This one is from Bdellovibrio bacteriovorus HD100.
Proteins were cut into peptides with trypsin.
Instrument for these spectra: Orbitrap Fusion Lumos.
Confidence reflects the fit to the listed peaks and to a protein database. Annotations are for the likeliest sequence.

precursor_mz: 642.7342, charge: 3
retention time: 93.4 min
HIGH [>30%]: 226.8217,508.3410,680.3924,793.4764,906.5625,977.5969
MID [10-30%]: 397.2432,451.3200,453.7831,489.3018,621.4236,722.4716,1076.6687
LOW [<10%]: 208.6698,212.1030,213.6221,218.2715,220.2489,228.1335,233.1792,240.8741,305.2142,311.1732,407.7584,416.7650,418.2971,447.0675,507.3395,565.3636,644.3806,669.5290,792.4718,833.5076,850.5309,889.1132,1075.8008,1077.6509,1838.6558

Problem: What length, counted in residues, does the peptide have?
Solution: 12 amino acid residues.

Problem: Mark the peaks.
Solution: 451.3200 -> y1 | 508.3410 -> y2 | 621.4236 -> y3 | 722.4716 -> y4 | 850.5309 -> y5 | 418.2971 -> b1 | 565.3636 -> b2 | 680.3924 -> b3 | 793.4764 -> b4 | 906.5625 -> b5 | 977.5969 -> b6 | 1076.6687 -> b7 | 833.5076 -> y5-17 | 416.7650 -> y5-18^2 | 228.1335 -> internal-VQ | 305.2142 -> whole tag

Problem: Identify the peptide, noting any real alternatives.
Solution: (tmtpro)-LFDLLAVQTIGK(tmtpro)
Match probability: 0.99

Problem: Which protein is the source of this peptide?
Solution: Pilus assembly protein PilO (pilO, Q6MPI8), residues 4 to 15.

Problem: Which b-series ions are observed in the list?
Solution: b1, b2, b3, b4, b5, b6 and b7.

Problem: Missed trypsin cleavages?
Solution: No missed cleavages.

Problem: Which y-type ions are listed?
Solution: y1, y2, y3, y4 and y5.